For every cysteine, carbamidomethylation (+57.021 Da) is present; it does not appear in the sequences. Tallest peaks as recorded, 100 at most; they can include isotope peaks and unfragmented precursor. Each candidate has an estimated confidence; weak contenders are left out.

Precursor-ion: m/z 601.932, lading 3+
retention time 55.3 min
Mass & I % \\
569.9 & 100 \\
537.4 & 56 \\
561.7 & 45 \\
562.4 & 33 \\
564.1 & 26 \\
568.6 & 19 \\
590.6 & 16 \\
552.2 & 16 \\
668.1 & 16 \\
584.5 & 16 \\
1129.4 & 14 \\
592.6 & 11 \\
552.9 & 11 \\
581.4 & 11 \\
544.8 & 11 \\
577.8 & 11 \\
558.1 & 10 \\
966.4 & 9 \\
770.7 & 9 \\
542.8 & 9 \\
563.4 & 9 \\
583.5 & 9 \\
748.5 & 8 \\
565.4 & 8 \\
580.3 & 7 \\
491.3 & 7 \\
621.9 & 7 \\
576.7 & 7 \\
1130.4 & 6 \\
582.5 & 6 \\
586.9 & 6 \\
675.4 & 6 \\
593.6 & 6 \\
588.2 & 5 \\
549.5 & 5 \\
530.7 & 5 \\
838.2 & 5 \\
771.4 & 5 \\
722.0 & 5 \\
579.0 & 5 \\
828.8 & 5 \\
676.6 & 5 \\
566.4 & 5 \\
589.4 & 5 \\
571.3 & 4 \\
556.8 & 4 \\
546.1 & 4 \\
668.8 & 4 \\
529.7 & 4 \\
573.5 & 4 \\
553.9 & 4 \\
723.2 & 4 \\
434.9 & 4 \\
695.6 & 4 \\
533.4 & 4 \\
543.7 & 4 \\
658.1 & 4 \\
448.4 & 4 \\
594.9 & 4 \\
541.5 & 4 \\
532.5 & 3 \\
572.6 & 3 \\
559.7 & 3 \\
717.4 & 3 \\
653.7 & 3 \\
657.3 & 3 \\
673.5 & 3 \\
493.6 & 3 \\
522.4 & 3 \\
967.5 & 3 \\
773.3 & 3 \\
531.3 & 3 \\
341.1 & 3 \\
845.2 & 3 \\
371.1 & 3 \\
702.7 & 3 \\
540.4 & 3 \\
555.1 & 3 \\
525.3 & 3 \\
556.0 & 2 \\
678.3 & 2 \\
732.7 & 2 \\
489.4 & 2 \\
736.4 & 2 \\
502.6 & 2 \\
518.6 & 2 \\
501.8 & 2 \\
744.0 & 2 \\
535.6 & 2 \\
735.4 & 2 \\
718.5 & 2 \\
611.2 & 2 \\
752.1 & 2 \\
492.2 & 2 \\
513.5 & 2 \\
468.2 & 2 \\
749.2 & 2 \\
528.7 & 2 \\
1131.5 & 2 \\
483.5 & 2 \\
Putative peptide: AGLEQGS[Phospho]DAGYLAESQK, strong
Modified residues: phosphorylation on S7
Matched intensity: 12%
Bond coverage: 4 of 16
Source protein: Trifunctional enzyme subunit alpha, mitochondrial (Hadha, Q8BMS1)
Order not shown by the fragments: A1-S7, D8-Y11, E14-K17
Labelled peaks: 491.3 = y4; 492.2 = y4 13C; 562.4 = y5; 563.4 = y5 13C; 675.4 = y6; 723.2 = b7; 966.4 = b10 or y9; 1129.4 = b11; 1130.4 = b11 13C

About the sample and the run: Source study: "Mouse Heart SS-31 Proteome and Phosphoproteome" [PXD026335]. organism=Mus musculus. The study asks how aging changes the heart proteome and phosphoproteome in mice, and whether the mitochondria-targeted peptide elamipretide (SS-31) reverses these changes. Hearts from young mice, old mice, and old mice treated with elamipretide for 8 weeks were analysed by label-free shotgun proteomics. Conditions of this sample: material: heart; extract: phosphopeptide enrichment (Fe-IMAC); method: LTQ Orbitrap Velos, CID ion trap MS/MS. Enzyme: trypsin. Fragmentation | CID. Fragments were measured at unit resolution, so match them within 0.5 m/z.